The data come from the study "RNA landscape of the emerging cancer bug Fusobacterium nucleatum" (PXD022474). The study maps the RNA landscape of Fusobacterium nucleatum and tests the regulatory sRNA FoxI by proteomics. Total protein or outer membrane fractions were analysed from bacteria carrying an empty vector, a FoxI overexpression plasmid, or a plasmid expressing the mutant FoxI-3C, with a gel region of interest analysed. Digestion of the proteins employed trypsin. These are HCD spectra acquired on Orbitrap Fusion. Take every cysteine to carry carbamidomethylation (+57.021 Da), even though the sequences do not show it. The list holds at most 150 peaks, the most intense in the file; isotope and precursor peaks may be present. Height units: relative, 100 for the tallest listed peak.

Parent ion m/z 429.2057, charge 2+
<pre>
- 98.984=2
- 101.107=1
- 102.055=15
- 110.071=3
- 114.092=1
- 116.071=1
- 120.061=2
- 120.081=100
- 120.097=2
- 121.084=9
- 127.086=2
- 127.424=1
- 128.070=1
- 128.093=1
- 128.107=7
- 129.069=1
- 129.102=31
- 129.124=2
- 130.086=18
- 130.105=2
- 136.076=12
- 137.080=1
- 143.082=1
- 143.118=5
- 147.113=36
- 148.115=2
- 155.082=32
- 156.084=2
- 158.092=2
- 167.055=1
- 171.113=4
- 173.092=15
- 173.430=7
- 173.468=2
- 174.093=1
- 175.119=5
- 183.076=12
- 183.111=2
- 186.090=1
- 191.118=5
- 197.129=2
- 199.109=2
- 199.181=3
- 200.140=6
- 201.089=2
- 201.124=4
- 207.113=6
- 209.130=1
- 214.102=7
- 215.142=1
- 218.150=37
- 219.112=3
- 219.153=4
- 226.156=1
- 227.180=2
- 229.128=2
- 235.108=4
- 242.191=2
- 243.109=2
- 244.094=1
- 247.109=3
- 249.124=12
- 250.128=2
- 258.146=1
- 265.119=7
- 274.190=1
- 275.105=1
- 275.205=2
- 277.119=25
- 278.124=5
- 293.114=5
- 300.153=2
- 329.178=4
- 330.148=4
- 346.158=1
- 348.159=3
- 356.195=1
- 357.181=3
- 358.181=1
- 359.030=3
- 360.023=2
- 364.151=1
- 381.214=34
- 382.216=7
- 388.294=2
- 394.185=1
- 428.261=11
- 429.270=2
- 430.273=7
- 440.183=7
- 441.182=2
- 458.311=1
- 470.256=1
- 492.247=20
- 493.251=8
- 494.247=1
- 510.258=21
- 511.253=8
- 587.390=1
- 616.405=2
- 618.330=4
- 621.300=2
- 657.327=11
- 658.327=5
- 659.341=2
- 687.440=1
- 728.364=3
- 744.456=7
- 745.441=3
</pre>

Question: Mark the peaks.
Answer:
y1 +K: 147.11
y2 +A: 218.15
y3 +Y: 381.21
y4 +E: 510.26
y5 +F: 657.33
y6 +A: 728.36
b2 +EA: 201.09
b3 +F: 348.16
y1-H2O: 129.10
y1-NH3: 130.09
y2-H2O: 200.14
y2-NH3: 201.12
y4-H2O: 492.25
b2-H2O: 183.08
b3-H2O: 330.15
a1: 102.06
a2: 173.09
int(AF-CO): 191.12
int(YA-CO): 207.11
int(AF): 219.11
int(YA): 235.11
int(FE-CO): 249.12
int(EY-CO): 265.12
int(EY-H2O): 275.11
int(FE): 277.12
int(EY): 293.11
int(EYA): 364.15
int(FEY): 440.18
K immonium: 101.11
F immonium: 120.08
Y immonium: 136.08
F immonium iso1: 121.08
y1-H2O iso1: 130.11
Y immonium iso1: 137.08
y1 iso1: 148.12
a2 iso1: 174.09
y2 iso1: 219.15
int(FE-CO) iso1: 250.13
int(FE) iso1: 278.12
y3 iso1: 382.22
int(FEY) iso1: 441.18
y4-H2O iso1: 493.25
y5 iso1: 658.33

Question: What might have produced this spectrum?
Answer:
1. EAFEYAK [0.99]

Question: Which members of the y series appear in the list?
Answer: y1, y2, y3, y4, y5 and y6.

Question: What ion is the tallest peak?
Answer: At m/z 120.081: F immonium, corresponding to the immonium ion of phenylalanine.

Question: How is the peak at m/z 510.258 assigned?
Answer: The peak at m/z 510.258 comes from y4, that is, the last 4 residues (EYAK), charge 1+.